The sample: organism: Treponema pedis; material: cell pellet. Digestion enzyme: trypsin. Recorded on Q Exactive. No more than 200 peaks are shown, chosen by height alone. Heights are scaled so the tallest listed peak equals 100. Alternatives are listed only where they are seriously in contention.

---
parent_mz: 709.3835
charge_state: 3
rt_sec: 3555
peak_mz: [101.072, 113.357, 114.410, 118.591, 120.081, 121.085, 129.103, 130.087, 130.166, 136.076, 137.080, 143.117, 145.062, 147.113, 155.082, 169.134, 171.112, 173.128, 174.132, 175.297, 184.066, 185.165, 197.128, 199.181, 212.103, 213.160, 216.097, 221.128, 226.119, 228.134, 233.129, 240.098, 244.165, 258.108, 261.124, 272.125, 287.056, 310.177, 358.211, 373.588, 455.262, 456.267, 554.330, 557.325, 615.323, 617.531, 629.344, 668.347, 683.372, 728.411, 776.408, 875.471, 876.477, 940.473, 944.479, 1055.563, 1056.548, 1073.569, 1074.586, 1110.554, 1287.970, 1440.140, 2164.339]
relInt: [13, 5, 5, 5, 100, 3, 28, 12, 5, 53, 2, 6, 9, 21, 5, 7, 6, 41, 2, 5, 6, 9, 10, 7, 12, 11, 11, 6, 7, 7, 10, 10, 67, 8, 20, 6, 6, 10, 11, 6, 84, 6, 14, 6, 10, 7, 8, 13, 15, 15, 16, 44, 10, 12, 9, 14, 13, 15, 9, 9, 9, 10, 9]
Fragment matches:
147.113,y1
244.165,y2
358.211,y3
455.262,y4
228.134,y4++
554.330,y5
683.372,y6
940.473,y8
197.128,b2
615.323,b5
728.411,b6
875.471,b7
1073.569,b9
129.103,y1-H2O
130.087,y1-NH3
1055.563,b9-H2O
1056.548,b9-NH3
169.134,a2
212.103,internal PN
240.098,internal EQ-H2O
258.108,internal EQ
629.344,internal PFRDI
776.408,internal PFRDIF
101.072,imm Q
120.081,imm F
121.085,imm F M+1
456.267,y4 M+1
876.477,b7 M+1
ID: VPFRDIFPTIEQEVPNPK
Posterior probability: 0.99
Competing matches: none in contention
Mods: none
Explained intensity: 63%
Bonds covered: 12 of 17
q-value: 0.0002
From protein: (Fe-S)-binding protein (TPE_1245, S5ZU81)
Position in protein: 457-474
Observed mass: 2125.129 Da